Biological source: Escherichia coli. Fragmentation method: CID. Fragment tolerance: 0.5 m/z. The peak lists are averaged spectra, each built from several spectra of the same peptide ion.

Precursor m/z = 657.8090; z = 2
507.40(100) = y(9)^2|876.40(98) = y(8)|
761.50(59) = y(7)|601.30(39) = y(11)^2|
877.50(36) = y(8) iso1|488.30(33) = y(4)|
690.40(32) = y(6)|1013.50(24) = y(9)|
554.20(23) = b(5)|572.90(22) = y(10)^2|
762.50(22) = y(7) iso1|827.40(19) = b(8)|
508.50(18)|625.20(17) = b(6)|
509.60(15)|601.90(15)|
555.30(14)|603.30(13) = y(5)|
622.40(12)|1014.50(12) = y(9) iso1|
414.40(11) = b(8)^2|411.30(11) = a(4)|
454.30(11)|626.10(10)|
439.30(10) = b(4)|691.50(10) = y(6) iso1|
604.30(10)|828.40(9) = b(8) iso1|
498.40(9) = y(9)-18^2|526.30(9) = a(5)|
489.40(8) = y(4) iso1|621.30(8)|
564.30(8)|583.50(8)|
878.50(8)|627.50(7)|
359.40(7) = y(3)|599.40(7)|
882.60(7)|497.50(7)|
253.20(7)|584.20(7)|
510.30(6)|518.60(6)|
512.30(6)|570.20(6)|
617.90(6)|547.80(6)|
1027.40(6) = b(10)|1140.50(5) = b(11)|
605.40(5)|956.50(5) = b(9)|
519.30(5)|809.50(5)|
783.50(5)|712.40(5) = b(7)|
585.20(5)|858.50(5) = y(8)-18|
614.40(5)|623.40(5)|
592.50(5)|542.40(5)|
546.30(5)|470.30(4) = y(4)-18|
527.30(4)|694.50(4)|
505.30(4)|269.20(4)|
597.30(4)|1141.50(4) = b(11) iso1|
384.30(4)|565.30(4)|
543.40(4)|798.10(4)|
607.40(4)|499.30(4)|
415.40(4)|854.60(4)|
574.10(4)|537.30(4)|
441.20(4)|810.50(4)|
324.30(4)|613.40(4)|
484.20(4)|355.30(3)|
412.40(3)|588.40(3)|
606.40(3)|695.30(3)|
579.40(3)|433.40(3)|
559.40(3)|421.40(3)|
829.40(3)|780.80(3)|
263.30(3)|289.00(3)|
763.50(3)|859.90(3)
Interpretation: LGMHDASDEALR
Estimated confidence: very high, 99%
Next best: none
Modifications: none | Chemical formula: C53H87N17O20S | Explained intensity: 63% | Stretches of unproven order: none